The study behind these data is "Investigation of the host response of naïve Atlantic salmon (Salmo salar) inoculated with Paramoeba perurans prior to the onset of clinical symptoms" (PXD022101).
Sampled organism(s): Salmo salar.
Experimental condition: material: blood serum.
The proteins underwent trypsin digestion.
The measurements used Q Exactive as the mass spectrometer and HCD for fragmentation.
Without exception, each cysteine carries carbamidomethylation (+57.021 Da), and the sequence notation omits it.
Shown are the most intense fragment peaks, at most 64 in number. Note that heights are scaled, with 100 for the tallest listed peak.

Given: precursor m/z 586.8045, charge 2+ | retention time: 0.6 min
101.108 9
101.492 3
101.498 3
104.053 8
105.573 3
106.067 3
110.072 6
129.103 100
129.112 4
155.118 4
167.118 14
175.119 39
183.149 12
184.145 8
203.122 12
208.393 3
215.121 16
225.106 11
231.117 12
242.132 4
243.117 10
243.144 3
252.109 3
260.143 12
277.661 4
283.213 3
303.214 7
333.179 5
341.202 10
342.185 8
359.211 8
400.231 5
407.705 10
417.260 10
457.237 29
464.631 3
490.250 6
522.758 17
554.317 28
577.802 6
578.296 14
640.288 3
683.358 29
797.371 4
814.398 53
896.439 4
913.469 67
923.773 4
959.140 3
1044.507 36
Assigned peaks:
* 101.108 = a1
* 104.053 = imm(M)
* 110.072 = imm(H)
* 129.112 = imm(R)
* 175.119 = y1
* 203.122 = int. MV-CO
* 231.117 = int. MV
* 242.132 = b2-H2O
* 243.117 = b2-NH3
* 243.144 = int. NK
* 252.109 = int. HN
* 260.143 = b2
* 277.661 = y4²⁺
* 303.214 = y2
* 333.179 = y5-H2O²⁺
* 341.202 = b3-H2O
* 342.185 = y5²⁺
* 359.211 = b3
* 400.231 = y3-NH3
* 407.705 = y6²⁺
* 417.260 = y3
* 457.237 = y7²⁺
* 490.250 = b4
* 522.758 = y8²⁺
* 554.317 = y4
* 577.802 = precursor-H2O²⁺
* 578.296 = precursor-NH3²⁺
* 683.358 = y5
* 797.371 = y6-NH3
* 814.398 = y6
* 896.439 = y7-NH3
* 913.469 = y7
* 1044.507 = y8
Top candidate: KMVMEHNKR (prob. 99%)
Chemical formula: C48H85N17O13S2
Calculated monoisotopic mass: 1171.5954 Da
Error: -0.8 ppm
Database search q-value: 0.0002
From protein: Cystein proteinase inhibitor protein salarin (salarin, Q70SU8)
Organism: Salmo salar
Precursor neutral mass: 1171.594 Da